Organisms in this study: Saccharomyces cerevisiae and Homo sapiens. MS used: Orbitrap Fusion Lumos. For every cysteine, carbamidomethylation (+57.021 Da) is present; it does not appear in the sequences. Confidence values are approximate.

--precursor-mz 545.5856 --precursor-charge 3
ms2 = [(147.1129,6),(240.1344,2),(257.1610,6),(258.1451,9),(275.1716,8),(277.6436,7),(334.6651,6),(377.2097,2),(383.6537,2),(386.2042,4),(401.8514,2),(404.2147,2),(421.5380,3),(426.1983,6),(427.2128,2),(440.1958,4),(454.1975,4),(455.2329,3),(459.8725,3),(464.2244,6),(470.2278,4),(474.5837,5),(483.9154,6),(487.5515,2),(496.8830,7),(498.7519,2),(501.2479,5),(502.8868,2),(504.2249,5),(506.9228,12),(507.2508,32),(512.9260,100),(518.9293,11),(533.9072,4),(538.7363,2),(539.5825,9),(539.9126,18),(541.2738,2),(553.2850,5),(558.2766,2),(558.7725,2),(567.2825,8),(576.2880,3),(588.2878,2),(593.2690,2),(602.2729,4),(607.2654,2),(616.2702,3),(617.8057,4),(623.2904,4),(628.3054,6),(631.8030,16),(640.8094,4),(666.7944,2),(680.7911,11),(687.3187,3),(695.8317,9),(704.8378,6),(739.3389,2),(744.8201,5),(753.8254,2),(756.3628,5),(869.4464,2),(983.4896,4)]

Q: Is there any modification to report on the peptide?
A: Yes. To report: phosphorylation on S5.

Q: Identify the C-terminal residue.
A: K, that is, lysine.

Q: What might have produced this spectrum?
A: {"DRRGS(+79.97)NLQSHEQK": "99%"}

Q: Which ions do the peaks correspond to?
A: [(147.1129, "y1"), (275.1716, "y2"), (404.2147, "y3"), (541.2738, "y4"), (628.3054, "y5"), (756.3628, "y6"), (869.4464, "y7"), (983.4896, "y8"), (507.2508, "y12^3"), (383.6537, "b6^2"), (440.1958, "b7^2"), (504.2249, "b8^2"), (616.2702, "b10^2"), (680.7911, "b11^2"), (744.8201, "b12^2"), (257.1610, "y2-18"), (258.1451, "y2-17"), (386.2042, "y3-18"), (739.3389, "y6-17"), (277.6436, "b5-98^2"), (334.6651, "b6-98^2"), (455.2329, "b8-98^2"), (498.7519, "b9-98^2"), (538.7363, "b9-18^2"), (567.2825, "b10-98^2"), (607.2654, "b10-18^2"), (631.8030, "b11-98^2"), (695.8317, "b12-98^2"), (512.9260, "p-98^3"), (539.5825, "p-18^3"), (539.9126, "p-17^3")]